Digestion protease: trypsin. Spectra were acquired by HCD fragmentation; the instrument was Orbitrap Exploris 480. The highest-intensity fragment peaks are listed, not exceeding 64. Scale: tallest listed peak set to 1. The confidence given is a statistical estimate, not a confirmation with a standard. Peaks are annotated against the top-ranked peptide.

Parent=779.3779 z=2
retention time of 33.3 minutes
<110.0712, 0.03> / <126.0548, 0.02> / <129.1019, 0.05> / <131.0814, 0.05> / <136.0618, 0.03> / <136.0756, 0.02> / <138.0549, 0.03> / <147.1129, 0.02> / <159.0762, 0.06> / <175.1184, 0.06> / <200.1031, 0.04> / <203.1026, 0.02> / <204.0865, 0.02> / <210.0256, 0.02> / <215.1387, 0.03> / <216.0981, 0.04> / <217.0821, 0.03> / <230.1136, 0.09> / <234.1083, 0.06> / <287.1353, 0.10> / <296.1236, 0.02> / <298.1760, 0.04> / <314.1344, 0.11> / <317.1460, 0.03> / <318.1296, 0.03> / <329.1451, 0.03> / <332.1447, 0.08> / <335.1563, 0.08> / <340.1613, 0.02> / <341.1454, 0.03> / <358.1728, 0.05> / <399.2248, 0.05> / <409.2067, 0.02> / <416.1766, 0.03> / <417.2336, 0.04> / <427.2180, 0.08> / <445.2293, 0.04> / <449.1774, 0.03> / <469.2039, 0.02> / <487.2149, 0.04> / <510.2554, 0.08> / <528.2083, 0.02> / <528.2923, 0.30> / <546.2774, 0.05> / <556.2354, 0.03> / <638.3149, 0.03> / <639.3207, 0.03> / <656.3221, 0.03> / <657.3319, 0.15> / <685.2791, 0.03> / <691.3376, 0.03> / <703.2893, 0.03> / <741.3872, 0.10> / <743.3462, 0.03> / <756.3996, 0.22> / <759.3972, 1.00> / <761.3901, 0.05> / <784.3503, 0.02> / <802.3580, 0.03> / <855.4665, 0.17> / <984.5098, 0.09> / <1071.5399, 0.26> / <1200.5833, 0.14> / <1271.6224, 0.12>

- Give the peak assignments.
  175.1184 -> y1 +R, 528.2923 -> y4 +PQQ, 657.3319 -> y5 +E, 756.3996 -> y6 +V, 855.4665 -> y7 +V, 984.5098 -> y8 +E, 1071.5399 -> y9 +S, 1200.5833 -> y10 +E, 1271.6224 -> y11 +A, 159.0762 -> b2 +SA, 287.1353 -> b3 +Q, 358.1728 -> b4 +A, 487.2149 -> b5 +E, 703.2893 -> b7 +SE, 802.3580 -> b8 +V, 639.3207 -> y5-18, 691.3376 -> y12-18^2+, 340.1613 -> b4-18, 341.1454 -> b4-17, 469.2039 -> b5-18, 556.2354 -> b6-18, 685.2791 -> b7-18, 784.3503 -> b8-18, 131.0814 -> a2, 200.1031 -> int(AQ), 217.0821 -> int(ES), 329.1451 -> int(QAE), 416.1766 -> int(QAES)

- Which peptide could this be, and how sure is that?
  SAQAESEVVEPQQR (99%)